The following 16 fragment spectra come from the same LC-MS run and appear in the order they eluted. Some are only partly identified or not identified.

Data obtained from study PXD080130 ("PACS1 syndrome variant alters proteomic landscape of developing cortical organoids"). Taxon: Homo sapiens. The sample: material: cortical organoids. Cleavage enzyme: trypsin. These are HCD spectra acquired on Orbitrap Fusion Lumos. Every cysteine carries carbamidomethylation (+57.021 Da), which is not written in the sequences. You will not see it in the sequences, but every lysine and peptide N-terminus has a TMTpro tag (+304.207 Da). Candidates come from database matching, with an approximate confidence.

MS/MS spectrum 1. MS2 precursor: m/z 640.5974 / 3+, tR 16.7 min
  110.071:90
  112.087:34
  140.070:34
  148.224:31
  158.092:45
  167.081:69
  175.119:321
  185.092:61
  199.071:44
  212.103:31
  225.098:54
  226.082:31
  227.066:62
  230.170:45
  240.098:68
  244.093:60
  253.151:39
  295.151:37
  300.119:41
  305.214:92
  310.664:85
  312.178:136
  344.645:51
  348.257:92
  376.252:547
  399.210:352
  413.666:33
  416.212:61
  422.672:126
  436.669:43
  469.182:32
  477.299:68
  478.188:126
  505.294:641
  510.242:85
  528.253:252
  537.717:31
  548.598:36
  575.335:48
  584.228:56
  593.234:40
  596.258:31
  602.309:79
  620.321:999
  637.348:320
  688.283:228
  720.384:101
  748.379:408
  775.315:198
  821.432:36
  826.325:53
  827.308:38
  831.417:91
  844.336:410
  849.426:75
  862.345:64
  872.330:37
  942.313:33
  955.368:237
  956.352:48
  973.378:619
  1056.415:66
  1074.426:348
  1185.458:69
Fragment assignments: 175.119 y1; 312.178 y2; 399.210 y3; 528.253 y4; 688.283 y5; 344.645 y5^2; 775.315 y6; 942.313 y7; 376.252 b1; 505.294 b2; 620.321 b3; 748.379 b4; 849.426 b5; 158.092 y1-NH3; 295.151 y2-NH3; 510.242 y4-H2O; 844.336 y7-H3PO4; 422.672 y7-H3PO4^2; 973.378 y8-H3PO4; 1074.426 y9-H3PO4; 537.717 y9-H3PO4^2; 602.309 b3-H2O; 831.417 b5-H2O; 348.257 a1; 477.299 a2; 720.384 a4; 821.432 a5; 225.098 internal SH; 244.093 internal DQ; 110.071 immonium H; 112.087 immonium R-NH3; 305.214 whole tag
Possible peptides:
#1 AEDQTES(+79.97)SCESHR - fairly confident
Share of listed intensity explained: 76%
Precursor neutral mass: 1918.770 Da

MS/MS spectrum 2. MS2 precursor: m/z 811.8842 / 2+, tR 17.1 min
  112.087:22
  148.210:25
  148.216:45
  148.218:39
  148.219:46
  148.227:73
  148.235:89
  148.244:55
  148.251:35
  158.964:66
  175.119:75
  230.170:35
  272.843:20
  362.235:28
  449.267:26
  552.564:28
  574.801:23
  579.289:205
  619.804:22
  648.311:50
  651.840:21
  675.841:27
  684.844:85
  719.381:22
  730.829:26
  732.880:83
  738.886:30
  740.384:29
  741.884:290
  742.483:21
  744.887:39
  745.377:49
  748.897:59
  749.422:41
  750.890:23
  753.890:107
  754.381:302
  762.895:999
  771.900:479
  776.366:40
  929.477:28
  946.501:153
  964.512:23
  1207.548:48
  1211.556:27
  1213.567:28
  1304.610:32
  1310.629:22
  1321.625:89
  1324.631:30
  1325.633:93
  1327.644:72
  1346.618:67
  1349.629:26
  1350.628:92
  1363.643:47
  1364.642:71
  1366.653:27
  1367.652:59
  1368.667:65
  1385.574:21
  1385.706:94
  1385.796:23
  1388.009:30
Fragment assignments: 175.119 y1; 579.289 y5; 362.235 b1; 449.267 b2; 749.422 b5; 648.311 y6-H3PO4; 776.366 y7-H3PO4; 946.501 b7-H3PO4; 675.841 b11-H3PO4^2; 762.895 prec-H3PO4^2; 112.087 immonium R-NH3
Possible peptides:
#1 GSGSRQS(+79.97)PSYGR - fairly confident
Share of listed intensity explained: 33%
Precursor neutral mass: 1621.754 Da

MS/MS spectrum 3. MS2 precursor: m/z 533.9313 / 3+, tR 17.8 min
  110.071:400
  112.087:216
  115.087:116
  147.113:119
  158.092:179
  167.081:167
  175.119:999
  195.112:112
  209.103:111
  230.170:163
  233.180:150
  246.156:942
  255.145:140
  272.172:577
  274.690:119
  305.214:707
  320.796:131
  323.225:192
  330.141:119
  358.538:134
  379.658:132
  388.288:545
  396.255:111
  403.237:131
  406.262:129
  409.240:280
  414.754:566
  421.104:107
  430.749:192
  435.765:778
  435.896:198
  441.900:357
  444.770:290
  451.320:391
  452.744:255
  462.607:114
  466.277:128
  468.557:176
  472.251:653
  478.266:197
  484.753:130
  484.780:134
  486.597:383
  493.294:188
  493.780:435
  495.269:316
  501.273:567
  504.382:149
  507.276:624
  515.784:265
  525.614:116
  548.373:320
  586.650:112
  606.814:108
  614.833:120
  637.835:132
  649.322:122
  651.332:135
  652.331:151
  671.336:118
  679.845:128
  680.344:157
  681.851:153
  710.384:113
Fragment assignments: 175.119 y1; 246.156 y2; 472.251 y4; 406.262 b1; 493.294 b2; 430.749 b6^2; 158.092 y1-NH3; 515.784 b8-H3PO4^2; 501.273 prec-H3PO4^3; 112.087 immonium R-NH3; 305.214 whole tag
Possible peptides:
#1 TSPGGRTS(+79.97)PEAR - fairly confident
#2 TSPGGRT(+79.97)SPEAR - doubtful
Positional isomers that this scan does not fully resolve.
Share of listed intensity explained: 30%
Precursor neutral mass: 1598.772 Da

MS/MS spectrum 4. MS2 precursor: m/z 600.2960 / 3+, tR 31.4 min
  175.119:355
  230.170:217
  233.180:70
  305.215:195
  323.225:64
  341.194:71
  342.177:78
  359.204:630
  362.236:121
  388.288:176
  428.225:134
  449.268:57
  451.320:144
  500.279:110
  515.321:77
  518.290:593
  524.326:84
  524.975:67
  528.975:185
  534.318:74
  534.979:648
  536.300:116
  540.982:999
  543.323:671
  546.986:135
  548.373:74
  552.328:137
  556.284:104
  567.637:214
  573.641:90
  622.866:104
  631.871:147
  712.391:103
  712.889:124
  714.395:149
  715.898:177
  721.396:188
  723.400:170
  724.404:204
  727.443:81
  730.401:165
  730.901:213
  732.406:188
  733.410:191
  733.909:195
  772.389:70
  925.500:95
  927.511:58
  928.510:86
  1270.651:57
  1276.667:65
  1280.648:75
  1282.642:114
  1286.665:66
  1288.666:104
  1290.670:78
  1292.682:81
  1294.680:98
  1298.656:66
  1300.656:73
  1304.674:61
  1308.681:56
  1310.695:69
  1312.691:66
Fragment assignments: 175.119 y1; 359.204 y3; 362.236 b1; 449.268 b2; 341.194 y3-H2O; 342.177 y3-NH3; 428.225 y4-H3PO4; 556.284 y5-H3PO4; 543.323 y7-H3PO4^2; 518.290 b3-H3PO4; 524.326 b5-H3PO4^2; 567.637 prec-H3PO4^3; 305.215 whole tag
Possible peptides:
#1 GSS(+79.97)PKQS(+79.97)PSR - confident
Share of listed intensity explained: 31%
Precursor neutral mass: 1797.866 Da

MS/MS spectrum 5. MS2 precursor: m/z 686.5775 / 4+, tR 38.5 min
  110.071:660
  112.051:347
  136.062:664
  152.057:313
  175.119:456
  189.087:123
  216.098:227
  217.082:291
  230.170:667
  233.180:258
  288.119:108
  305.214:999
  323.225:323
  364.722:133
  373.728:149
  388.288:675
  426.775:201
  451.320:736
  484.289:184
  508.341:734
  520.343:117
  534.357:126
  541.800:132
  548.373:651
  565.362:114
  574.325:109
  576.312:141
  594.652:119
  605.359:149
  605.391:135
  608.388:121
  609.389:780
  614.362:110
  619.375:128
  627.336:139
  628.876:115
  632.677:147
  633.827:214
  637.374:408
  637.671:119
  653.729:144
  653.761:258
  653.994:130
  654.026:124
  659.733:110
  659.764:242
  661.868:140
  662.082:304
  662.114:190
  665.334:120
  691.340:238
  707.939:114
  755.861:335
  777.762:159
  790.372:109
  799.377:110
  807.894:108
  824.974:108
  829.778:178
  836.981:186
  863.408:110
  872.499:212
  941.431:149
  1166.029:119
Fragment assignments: 451.320 y1; 508.341 y2; 609.389 y3; 373.728 y4^2; 426.775 b2^2; 484.289 b3^2; 541.800 b4^2; 364.722 y4-H2O^2; 576.312 b5-H3PO4^2; 633.827 b6-H3PO4^2; 691.340 b7-H3PO4^2; 755.861 b8-H3PO4^2; 799.377 b9-H3PO4^2; 863.408 b10-H3PO4^2; 662.082 prec-H3PO4^4; 110.071 immonium H; 305.214 whole tag
Possible peptides:
#1 KDDDS(+79.97)DDESQSSHTGK - confident
Share of listed intensity explained: 38%
Precursor neutral mass: 2742.281 Da

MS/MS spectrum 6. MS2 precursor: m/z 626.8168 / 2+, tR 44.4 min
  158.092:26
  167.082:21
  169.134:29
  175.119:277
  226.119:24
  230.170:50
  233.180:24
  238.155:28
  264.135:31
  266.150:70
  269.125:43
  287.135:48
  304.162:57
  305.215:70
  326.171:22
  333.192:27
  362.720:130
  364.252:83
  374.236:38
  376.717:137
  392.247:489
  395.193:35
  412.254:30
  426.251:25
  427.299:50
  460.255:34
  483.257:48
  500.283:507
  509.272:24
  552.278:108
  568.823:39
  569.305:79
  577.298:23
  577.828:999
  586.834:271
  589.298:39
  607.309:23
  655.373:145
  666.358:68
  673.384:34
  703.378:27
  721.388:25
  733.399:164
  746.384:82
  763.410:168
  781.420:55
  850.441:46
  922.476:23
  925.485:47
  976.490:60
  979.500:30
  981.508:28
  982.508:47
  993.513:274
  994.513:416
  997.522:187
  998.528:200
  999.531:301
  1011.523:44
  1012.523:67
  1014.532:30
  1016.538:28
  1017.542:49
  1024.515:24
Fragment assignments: 175.119 y1; 304.162 y2; 500.283 y4; 392.247 b1; 158.092 y1-NH3; 287.135 y2-NH3; 483.257 y4-NH3; 569.305 y5-H3PO4; 666.358 y6-H3PO4; 763.410 y7-H3PO4; 655.373 b4-H3PO4; 364.252 a1; 577.828 prec-H3PO4^2; 326.171 internal PVE; 305.215 whole tag
Possible peptides:
#1 SPPS(+79.97)PVER - confident
Share of listed intensity explained: 46%
Precursor neutral mass: 1251.619 Da

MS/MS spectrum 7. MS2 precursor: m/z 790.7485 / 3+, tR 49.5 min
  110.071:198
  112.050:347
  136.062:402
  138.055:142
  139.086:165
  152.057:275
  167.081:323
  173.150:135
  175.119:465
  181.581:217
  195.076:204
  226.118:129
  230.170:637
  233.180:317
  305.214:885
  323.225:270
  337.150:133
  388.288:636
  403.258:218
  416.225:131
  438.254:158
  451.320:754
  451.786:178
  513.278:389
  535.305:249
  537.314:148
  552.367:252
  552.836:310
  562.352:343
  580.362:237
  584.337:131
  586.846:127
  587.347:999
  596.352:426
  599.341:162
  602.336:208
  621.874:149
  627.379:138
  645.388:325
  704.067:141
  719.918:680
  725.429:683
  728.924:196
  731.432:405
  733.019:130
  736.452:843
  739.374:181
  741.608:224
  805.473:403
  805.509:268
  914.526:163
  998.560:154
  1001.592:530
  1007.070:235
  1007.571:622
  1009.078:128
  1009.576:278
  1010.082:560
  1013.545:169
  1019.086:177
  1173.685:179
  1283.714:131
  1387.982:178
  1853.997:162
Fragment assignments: 451.320 y1; 552.367 y2; 736.452 y4; 535.305 b2; 552.836 b4^2; 805.473 y5-H3PO4; 1001.592 y7-H3PO4; 1173.685 b5-H3PO4; 587.347 b5-H3PO4^2; 110.071 immonium H; 305.214 whole tag
Possible peptides:
#1 TEKHS(+79.97)PVS(+79.97)PSTK - fairly confident
#2 TEKHS(+79.97)PVSPS(+79.97)TK - doubtful
Positional isomers that this scan does not fully resolve.
Share of listed intensity explained: 28%
Precursor neutral mass: 2369.224 Da

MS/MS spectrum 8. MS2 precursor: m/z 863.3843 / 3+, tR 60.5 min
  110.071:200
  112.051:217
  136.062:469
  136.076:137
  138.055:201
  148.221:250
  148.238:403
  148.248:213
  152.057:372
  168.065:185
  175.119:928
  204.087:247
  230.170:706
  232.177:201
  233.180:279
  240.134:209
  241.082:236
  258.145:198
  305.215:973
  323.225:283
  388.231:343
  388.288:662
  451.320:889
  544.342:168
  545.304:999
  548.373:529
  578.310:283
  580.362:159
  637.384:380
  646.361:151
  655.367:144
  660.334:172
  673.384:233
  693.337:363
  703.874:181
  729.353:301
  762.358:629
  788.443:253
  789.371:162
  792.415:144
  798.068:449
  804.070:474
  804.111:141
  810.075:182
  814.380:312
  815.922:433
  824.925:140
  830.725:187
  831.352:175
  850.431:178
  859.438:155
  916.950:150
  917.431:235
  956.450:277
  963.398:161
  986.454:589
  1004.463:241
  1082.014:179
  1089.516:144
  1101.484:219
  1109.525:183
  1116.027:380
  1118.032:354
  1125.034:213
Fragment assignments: 175.119 y1; 545.304 y4; 660.334 y5; 789.371 y6; 917.431 y7; 578.310 b3; 693.337 b4; 986.454 y8-H3PO4; 1101.484 y9-H3PO4; 815.922 y11-H3PO4^2; 762.358 b5-H3PO4; 646.361 b7-H3PO4^2; 703.874 b8-H3PO4^2; 830.725 prec-H3PO4^3; 305.215 whole tag
Possible peptides:
#1 GTDDS(+79.97)PKDS(+79.97)QEDLQER - confident
Share of listed intensity explained: 32%
Precursor neutral mass: 2587.131 Da

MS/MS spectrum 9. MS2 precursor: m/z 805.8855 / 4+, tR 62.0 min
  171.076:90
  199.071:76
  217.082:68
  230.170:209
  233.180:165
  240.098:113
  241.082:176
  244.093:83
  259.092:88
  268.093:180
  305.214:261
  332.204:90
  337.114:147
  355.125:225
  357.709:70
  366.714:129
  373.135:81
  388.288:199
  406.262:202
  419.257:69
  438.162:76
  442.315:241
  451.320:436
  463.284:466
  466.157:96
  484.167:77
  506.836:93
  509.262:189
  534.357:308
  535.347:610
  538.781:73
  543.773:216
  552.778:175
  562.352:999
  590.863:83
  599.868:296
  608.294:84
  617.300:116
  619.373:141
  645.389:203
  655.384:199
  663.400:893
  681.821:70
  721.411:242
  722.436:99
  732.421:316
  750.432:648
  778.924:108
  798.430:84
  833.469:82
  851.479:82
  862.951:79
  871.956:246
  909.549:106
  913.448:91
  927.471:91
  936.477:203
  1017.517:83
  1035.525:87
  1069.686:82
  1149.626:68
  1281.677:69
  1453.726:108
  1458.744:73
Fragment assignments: 451.320 y1; 442.315 y2^2; 506.836 y3^2; 1069.686 y4; 535.347 y4^2; 599.868 y5^2; 721.411 y7^2; 778.924 y8^2; 871.956 y10^2; 936.477 y11^2; 406.262 b1; 463.284 b2; 562.352 b3; 663.400 b4; 750.432 b5; 851.479 b6; 590.863 y5-H2O^2; 655.384 y6-NH3^2; 798.430 y9-H2O^2; 862.951 y10-H2O^2; 927.471 y11-H2O^2; 645.389 b4-H2O; 732.421 b5-H2O; 833.469 b6-H2O; 1035.525 b8-H3PO4; 534.357 a3; 722.436 a5; 199.071 internal SE-H2O; 217.082 internal SE; 241.082 internal EE-H2O; 244.093 internal DQ; 259.092 internal EE; 355.125 internal DQE-H2O; 373.135 internal DQE; 619.373 internal GEK; 305.214 whole tag
Possible peptides:
#1 TGVTSTS(+79.97)DSEEEGDDQEGEKK - leaning
#2 TGVTSTSDS(+79.97)EEEGDDQEGEKK - doubtful
Positional isomers that this scan does not fully resolve.
Precursor neutral mass: 3219.513 Da

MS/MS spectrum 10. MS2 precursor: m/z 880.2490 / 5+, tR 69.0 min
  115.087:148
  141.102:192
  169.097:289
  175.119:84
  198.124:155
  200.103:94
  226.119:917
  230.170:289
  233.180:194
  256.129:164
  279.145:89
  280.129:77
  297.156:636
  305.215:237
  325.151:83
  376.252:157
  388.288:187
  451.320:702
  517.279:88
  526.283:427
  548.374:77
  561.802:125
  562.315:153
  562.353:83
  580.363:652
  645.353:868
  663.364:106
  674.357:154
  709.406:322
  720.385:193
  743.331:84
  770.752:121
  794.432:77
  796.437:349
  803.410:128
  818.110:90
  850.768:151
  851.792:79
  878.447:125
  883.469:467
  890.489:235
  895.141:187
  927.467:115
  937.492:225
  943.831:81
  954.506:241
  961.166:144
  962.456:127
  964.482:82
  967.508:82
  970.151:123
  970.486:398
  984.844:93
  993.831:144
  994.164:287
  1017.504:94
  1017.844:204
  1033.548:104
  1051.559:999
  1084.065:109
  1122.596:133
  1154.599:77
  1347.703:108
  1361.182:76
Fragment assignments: 451.320 y1; 580.363 y2; 709.406 y3; 796.437 y4; 883.469 y5; 954.506 y6; 1051.559 y7; 526.283 y7^2; 1122.596 y8; 561.802 y8^2; 1347.703 y10; 674.357 y10^2; 376.252 b1; 562.315 b3; 743.331 b4; 803.410 b14^3; 850.768 b16^3; 927.467 b18^3; 970.151 b19^3; 993.831 b20^3; 1017.504 b21^3; 562.353 y2-H2O; 1033.548 y7-H2O; 517.279 y7-H2O^2; 645.353 b4-H3PO4; 141.102 internal AP-CO; 169.097 internal AP; 198.124 internal PQ-CO; 200.103 internal QA; 226.119 internal PQ; 256.129 internal PAS; 297.156 internal APQ; 305.215 whole tag; 970.486 b19^3+i; 994.164 b20^3+i; 1017.844 b21^3+i
Possible peptides:
#1 AGET(+79.97)PSEEKKGEGDAATEQAAPQAPASSEEK - leaning
#2 AGETPS(+79.97)EEKKGEGDAATEQAAPQAPASSEEK - doubtful
Positional isomers that this scan does not fully resolve.
Precursor neutral mass: 4396.209 Da

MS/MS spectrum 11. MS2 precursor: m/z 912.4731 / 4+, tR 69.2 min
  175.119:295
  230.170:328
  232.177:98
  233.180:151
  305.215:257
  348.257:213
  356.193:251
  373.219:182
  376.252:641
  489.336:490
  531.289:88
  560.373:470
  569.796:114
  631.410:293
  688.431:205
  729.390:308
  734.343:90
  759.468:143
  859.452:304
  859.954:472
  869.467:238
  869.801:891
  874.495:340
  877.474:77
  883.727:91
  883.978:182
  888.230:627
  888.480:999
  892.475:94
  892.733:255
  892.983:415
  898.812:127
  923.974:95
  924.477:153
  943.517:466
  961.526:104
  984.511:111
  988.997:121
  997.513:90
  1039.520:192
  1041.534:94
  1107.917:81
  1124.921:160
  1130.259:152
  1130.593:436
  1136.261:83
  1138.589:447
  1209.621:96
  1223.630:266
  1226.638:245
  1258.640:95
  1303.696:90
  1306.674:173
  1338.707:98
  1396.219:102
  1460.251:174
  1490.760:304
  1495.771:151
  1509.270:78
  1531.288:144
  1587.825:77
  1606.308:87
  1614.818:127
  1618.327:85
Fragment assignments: 175.119 y1; 373.219 y3; 531.289 y5; 729.390 y7; 984.511 y10; 1041.534 y11; 1138.589 y12; 569.796 y12^2; 1209.621 y13; 1306.674 y14; 1490.760 y16; 859.452 y18^2; 923.974 y19^2; 376.252 b1; 489.336 b2; 560.373 b3; 631.410 b4; 688.431 b5; 759.468 b6; 874.495 b7; 356.193 y3-NH3; 943.517 b8-H3PO4; 348.257 a1; 305.215 whole tag; 859.954 y18^2+i; 924.477 y19^2+i
Possible peptides:
#1 ALAAGADS(+79.97)PKTEEARPSPAPGPGTPTGTPTR - leaning
#2 ALAAGADSPKT(+79.97)EEARPSPAPGPGTPTGTPTR - doubtful
Positional isomers that this scan does not fully resolve.
Precursor neutral mass: 3645.863 Da

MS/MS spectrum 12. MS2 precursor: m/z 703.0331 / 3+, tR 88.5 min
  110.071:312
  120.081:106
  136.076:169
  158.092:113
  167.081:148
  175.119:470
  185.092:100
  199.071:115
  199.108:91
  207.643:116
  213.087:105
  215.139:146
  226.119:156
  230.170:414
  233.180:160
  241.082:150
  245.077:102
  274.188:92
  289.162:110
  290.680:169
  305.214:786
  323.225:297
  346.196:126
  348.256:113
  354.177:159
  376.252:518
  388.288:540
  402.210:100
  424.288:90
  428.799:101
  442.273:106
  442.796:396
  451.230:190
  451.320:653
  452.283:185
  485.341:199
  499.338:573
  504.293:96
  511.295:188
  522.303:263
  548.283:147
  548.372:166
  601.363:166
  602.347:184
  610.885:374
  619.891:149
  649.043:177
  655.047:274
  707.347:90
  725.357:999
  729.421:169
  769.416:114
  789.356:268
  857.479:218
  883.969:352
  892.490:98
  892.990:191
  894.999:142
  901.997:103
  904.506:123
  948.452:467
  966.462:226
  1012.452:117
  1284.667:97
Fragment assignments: 175.119 y1; 789.356 y7; 452.283 b1; 442.796 b2^2; 499.338 b3^2; 158.092 y1-NH3; 402.210 y4-CH4SO; 725.357 y7-CH4SO; 1012.452 y10-H3PO4; 610.885 b6-H3PO4^2; 424.288 a1; 120.081 immonium F; 305.214 whole tag
Possible peptides:
#1 FKIPGS(+79.97)PPESM(+15.99)GR - fairly confident
Share of listed intensity explained: 32%
Precursor neutral mass: 2106.077 Da

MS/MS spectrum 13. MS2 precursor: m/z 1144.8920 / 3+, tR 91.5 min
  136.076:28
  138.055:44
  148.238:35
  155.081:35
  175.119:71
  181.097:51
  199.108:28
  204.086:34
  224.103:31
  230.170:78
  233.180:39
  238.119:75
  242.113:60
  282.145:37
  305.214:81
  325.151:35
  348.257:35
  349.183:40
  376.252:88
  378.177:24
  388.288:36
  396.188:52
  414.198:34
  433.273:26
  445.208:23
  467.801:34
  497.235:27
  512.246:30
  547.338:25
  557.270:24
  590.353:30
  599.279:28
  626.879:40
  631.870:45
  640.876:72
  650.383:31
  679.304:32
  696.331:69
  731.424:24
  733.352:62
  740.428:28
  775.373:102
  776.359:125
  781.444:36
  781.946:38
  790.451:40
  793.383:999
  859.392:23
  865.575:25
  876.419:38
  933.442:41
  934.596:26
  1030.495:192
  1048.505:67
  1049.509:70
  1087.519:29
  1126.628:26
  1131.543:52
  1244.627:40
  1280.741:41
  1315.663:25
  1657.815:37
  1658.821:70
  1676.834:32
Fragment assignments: 175.119 y1; 349.183 y3; 512.246 y4; 599.279 y5; 696.331 y6; 793.383 y7; 376.252 b1; 433.273 b2; 865.575 b3; 679.304 y6-NH3; 775.373 y7-H2O; 776.359 y7-NH3; 876.419 y8-H3PO4; 933.442 y9-H3PO4; 1030.495 y10-H3PO4; 1131.543 y11-H3PO4; 1244.627 y12-H3PO4; 1315.663 y13-H3PO4; 1657.815 y17-H3PO4; 934.596 b4-H3PO4; 467.801 b4-H3PO4^2; 590.353 b7-H3PO4^2; 1280.741 b8-H3PO4; 640.876 b8-H3PO4^2; 790.451 b11-H3PO4^2; 348.257 a1; 155.081 internal PG; 181.097 internal TP-H2O; 199.108 internal TP; 224.103 internal PGS-H2O; 242.113 internal PGS; 282.145 internal PPS; 414.198 internal PGSTA; 445.208 internal PPSY; 136.076 immonium Y; 305.214 whole tag; 1658.821 y17-H3PO4+i
Possible peptides:
#1 AGKS(+79.97)GTSTPTTPGSTAITPGT(+79.97)PPSYSSR - leaning
#2 AGKS(+79.97)GTSTPTTPGSTAIT(+79.97)PGTPPSYSSR - doubtful
Positional isomers that this scan does not fully resolve.
Precursor neutral mass: 3431.654 Da

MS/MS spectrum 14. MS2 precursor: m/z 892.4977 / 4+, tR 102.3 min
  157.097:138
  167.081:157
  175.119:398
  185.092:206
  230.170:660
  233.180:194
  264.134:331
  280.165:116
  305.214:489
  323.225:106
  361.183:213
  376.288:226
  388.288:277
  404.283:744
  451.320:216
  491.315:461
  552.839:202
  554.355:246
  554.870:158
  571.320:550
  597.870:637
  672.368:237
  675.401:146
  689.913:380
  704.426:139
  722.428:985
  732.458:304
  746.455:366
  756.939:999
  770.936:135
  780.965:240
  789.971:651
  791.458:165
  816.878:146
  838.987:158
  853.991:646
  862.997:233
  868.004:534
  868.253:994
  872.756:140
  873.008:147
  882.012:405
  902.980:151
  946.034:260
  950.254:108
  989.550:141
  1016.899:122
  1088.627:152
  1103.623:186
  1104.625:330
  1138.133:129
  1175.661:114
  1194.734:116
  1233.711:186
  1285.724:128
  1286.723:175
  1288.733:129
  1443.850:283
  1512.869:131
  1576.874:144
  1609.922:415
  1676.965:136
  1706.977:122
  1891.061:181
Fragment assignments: 175.119 y1; 361.183 y3; 571.320 y5; 672.368 y6; 552.839 y7^2; 1233.711 y8; 1443.850 y10; 722.428 y10^2; 902.980 y13^2; 404.283 b1; 491.315 b2; 675.401 b4; 554.355 b5^2; 1194.734 b6; 597.870 b6^2; 689.913 b8^2; 746.455 b9^2; 789.971 b10^2; 882.012 b12^2; 1512.869 y11-H3PO4; 756.939 y11-H3PO4^2; 1609.922 y12-H3PO4; 1706.977 y13-H3PO4; 853.991 y13-H3PO4^2; 1891.061 y15-H3PO4; 946.034 y15-H3PO4^2; 989.550 y16-H3PO4^2; 1138.133 y19-H3PO4^2; 780.965 b10-H2O^2; 873.008 b12-H2O^2; 376.288 a1; 868.004 prec-H3PO4^4; 157.097 internal SP-CO; 167.081 internal SP-H2O; 185.092 internal SP; 704.426 internal SPSK; 305.214 whole tag; 868.253 prec-H3PO4^4+i
Possible peptides:
#1 VSPSKSPSLSPSPPS(+79.97)PLEKTPLGER - confident
Share of listed intensity explained: 73%
Precursor neutral mass: 3565.962 Da

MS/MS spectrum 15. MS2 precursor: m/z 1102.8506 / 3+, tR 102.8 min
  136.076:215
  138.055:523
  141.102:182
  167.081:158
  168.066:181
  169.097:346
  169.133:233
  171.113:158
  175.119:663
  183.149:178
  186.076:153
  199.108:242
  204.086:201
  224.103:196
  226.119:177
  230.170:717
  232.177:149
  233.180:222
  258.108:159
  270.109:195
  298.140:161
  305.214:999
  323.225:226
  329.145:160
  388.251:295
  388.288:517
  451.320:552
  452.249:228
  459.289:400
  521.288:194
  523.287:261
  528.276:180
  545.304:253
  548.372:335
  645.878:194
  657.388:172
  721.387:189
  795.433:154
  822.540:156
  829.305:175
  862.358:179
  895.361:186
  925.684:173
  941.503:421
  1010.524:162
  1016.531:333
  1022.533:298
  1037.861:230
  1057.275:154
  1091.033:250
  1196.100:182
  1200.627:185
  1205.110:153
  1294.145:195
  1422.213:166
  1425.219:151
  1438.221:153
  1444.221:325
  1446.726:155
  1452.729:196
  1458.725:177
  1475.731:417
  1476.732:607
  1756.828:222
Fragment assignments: 175.119 y1; 545.304 y4; 941.503 y8; 1200.627 y11; 1475.731 y14; 452.249 b1; 523.287 b2; 721.387 b4; 1452.729 b10; 528.276 y4-NH3; 1756.828 y17-H3PO4; 459.289 b2-CH4SO; 657.388 b4-CH4SO; 329.145 internal AEQ; 305.214 whole tag; 1476.732 y14+i
Possible peptides:
#1 M(+15.99)APTPIPTRS(+79.97)PS(+79.97)DSSTASTPVAEQIER - tentative
#2 M(+15.99)APTPIPT(+79.97)RSPS(+79.97)DSSTASTPVAEQIER - doubtful
#3 M(+15.99)APTPIPT(+79.97)RS(+79.97)PSDSSTASTPVAEQIER - doubtful
#4 M(+15.99)APT(+79.97)PIPTRSPS(+79.97)DSSTASTPVAEQIER - doubtful
Positional isomers that this scan does not fully resolve.
Precursor neutral mass: 3305.530 Da

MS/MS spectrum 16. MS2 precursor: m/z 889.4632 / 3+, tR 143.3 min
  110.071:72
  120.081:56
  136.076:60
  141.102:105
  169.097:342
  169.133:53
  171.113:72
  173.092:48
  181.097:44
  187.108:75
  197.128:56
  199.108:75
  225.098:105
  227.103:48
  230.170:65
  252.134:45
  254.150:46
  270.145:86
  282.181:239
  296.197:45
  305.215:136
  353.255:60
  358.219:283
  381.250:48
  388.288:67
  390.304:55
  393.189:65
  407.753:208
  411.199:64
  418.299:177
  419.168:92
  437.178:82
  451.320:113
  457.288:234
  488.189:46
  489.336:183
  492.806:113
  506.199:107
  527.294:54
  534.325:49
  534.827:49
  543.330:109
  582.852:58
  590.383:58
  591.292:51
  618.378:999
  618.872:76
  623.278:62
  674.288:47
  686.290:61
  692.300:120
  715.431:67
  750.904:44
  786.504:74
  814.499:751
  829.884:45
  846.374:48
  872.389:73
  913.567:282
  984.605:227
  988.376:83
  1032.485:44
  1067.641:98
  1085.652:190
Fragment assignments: 187.108 y2; 411.199 y4; 623.278 y6; 988.376 y9; 418.299 b1; 489.336 b2; 618.378 b3; 715.431 b4; 814.499 b5; 913.567 b6; 984.605 b7; 1085.652 b8; 169.097 y2-H2O; 393.189 y4-H2O; 692.300 y7-H3PO4; 1067.641 b8-H2O; 390.304 a1; 590.383 a3; 786.504 a5; 169.133 internal PV-CO; 171.113 internal VA; 173.092 internal AT; 181.097 internal TP-H2O; 197.128 internal PV; 199.108 internal TP; 225.098 internal HS; 227.103 internal EP; 252.134 internal ATP-H2O; 270.145 internal ATP; 282.181 internal PAL; 296.197 internal PVV; 381.250 internal PALV; 437.178 internal PDHS; 110.071 immonium H; 305.215 whole tag
Possible peptides:
#1 LAEPVVATPALVAAAPTS(+79.97)PDHSPA - fairly confident
Share of listed intensity explained: 68%
Precursor neutral mass: 2665.368 Da